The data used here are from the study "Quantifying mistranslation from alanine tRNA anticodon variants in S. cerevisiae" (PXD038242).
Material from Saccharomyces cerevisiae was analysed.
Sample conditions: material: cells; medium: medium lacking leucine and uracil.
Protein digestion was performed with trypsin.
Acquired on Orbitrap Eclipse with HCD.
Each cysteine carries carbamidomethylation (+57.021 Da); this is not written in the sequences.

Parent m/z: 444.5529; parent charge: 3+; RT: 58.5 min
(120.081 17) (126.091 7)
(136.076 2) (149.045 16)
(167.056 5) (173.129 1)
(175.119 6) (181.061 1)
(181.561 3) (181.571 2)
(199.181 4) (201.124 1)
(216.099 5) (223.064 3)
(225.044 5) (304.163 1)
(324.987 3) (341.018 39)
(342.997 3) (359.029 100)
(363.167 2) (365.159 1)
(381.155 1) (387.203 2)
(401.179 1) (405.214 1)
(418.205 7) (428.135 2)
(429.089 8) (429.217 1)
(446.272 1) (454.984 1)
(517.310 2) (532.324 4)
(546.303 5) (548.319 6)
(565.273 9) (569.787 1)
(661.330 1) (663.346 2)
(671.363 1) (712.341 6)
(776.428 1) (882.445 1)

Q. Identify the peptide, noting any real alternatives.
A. SQFSK(ac)FFNER (confidence 99%)

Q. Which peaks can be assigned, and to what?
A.
120.08	immonium F
565.27	y4
126.09	immonium K(ac)-NH3
418.21	y3
175.12	y1
712.34	y5
216.10	b2
363.17	b3
304.16	y2
401.18	y3-NH3
882.45	y6

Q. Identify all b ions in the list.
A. b2 and b3.

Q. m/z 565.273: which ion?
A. m/z 565.273 is assigned as y4, that is, the last 4 residues (FNER), charge 1+.

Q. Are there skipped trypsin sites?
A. No, none.